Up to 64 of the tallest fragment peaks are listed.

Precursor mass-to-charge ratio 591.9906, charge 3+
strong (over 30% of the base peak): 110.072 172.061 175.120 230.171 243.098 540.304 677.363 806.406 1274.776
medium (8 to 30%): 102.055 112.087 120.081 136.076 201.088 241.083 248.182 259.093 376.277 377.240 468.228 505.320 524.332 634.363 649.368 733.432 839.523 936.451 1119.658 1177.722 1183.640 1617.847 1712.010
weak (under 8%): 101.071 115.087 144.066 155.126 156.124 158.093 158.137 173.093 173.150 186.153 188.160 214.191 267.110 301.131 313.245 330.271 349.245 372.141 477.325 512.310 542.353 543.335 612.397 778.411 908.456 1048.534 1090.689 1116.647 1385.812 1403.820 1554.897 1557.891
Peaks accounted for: 175.12: y1; 612.40: y5; 839.52: y7; 377.24: b1; 540.30: b2; 677.36: b3; 806.41: b4; 468.23: b5++; 1048.53: b6; 158.09: y1-NH3; 524.33: y4-NH3; 349.25: a1; 512.31: a2; 649.37: a3; 778.41: a4; 102.06: E immonium; 110.07: H immonium; 112.09: R-NH3 immonium; 120.08: F immonium; 136.08: Y immonium; 230.17: cleaved tag
Match: [+229.1629]-FYHEELNAPIRR - 99%
Monoisotopic mass: 1772.9525 Da | Mass error: -1.4 ppm | Explained intensity: 50% | Bonds covered: 8 of 11 | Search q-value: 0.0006 | Protein's organism: Homo sapiens | Measured neutral mass: 1772.950 Da

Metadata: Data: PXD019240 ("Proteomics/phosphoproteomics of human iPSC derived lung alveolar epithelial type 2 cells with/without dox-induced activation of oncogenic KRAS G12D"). Sample source (organism): Homo sapiens. Sample details: strain: iPSC line with NKX2-1 GFP and SFTPC tdTomato reporters; material: iPSC-derived alveolar epithelial type 2 cells; genotype: doxycycline-inducible KRAS G12D in AAVS1; extract: whole proteome; tmt mix: doxycycline vs vehicle. Peptides were generated by digestion with trypsin. MS used: Q Exactive HF-X. Where isotope peaks gave a fragment's charge, it was converted to its singly charged m/z.